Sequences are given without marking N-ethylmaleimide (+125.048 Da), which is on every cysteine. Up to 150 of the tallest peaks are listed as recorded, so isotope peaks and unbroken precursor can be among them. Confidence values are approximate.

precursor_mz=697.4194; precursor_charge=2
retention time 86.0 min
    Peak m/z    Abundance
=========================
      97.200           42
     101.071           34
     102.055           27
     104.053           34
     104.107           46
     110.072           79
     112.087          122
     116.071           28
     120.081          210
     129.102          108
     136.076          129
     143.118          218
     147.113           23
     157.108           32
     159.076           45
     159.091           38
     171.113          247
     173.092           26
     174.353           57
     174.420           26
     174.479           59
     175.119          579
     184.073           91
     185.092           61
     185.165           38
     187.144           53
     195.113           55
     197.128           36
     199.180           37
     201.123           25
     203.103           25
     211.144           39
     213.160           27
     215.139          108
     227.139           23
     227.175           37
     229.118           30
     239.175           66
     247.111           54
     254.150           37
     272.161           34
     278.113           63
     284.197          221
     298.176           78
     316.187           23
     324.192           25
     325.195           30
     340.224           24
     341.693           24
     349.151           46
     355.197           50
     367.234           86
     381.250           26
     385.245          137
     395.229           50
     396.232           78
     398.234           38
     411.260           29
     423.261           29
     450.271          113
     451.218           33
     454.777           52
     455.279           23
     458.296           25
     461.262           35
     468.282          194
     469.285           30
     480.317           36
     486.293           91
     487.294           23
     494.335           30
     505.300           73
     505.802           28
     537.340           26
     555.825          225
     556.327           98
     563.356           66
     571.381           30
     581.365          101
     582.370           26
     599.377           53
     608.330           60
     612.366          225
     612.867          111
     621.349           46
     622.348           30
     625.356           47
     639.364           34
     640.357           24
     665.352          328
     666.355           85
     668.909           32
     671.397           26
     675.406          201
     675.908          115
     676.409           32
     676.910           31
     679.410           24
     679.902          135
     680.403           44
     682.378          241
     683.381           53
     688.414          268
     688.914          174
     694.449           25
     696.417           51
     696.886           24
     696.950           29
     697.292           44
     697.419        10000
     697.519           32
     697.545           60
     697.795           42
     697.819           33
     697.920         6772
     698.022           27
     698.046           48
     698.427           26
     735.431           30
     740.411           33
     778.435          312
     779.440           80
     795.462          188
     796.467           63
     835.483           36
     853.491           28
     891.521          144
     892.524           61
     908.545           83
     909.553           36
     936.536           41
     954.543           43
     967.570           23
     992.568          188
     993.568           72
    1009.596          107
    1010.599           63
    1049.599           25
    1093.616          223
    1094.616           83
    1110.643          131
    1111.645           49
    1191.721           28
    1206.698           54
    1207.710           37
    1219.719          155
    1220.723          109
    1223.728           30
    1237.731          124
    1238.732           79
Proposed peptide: GLLTTILGFFRR - almost certain
Theoretical neutral mass: 1392.8242 Da
Mass error: +0.1 ppm
Matched intensity: 62%
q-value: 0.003
From protein: Calponin homology domain-containing protein (chdp-1, P91027)
Position in protein: 271-282
Measured neutral mass: 1392.824 Da
Peptide ends: one end was not made by the enzyme
Stretches of unproven order: F9-R11
Matched peaks: 697.419 -> parent^2, 175.119 -> y1, 665.352 -> y5-NH3, 778.435 -> y6-NH3, 688.414 -> parent-H2O^2, 171.113 -> b2, 682.378 -> y5, 612.366 -> y10^2, 555.825 -> y9^2, 1093.616 -> y9-NH3, 284.197 -> b3, 143.118 -> a2, 120.081 -> F immonium, 468.282 -> b5-H2O, 795.462 -> y6, 992.568 -> y8-NH3, 688.914 -> parent-H2O^2 isotope, 1219.719 -> b11, 891.521 -> y7-NH3, 385.245 -> b4, 1110.643 -> y9, 112.087 -> R-NH3 immonium, 612.867 -> y10^2 isotope, 1220.723 -> b11 isotope, 215.139 -> int(LT), 1009.596 -> y8, 581.365 -> b6-H2O, 556.327 -> y9^2 isotope, 486.293 -> b5, 367.234 -> b4-H2O, 666.355 -> y5-NH3 isotope, 908.545 -> y7, 1094.616 -> y9-NH3 isotope, 779.440 -> y6-NH3 isotope, 298.176 -> int(LTT-H2O), 505.300 -> y8^2, 993.568 -> y8-NH3 isotope, 1010.599 -> y8 isotope, 796.467 -> y6 isotope, 892.524 -> y7-NH3 isotope, 185.092 -> int(TT-H2O), 608.330 -> y4-NH3, 1206.698 -> y10-NH3, 683.381 -> y5 isotope, 187.144 -> int(LT-CO), 599.377 -> b6, 454.777 -> y7^2, 1111.645 -> y9 isotope, 625.356 -> y4, 398.234 -> y6^2, 199.180 -> int(LL-CO), 1207.710 -> y10-NH3 isotope, 227.175 -> int(LL), 197.128 -> int(LT-H2O), 909.553 -> y7 isotope, 461.262 -> y3-NH3, 668.909 -> y11^2, 157.108 -> y1-H2O, 469.285 -> b5-H2O isotope, 1223.728 -> y10, 571.381 -> a6, 1191.721 -> a11, 505.802 -> y8^2 isotope, 582.370 -> b6-H2O isotope, 203.103 -> int(TT), 458.296 -> a5, 694.449 -> b7-H2O, 487.294 -> b5 isotope, 455.279 -> y7^2 isotope, 316.187 -> int(LTT)

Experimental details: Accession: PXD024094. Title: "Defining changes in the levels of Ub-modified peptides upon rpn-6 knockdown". The sample under study is from Caenorhabditis elegans. Experimental condition: material: whole worms; genotype: wild type; time: day 5 of adulthood; extract: diGly (K-ε-GG) peptide enrichment; treatment: vector RNAi (control). Proteins were subjected to digestion with trypsin. Run on Q Exactive HF, fragmented with HCD.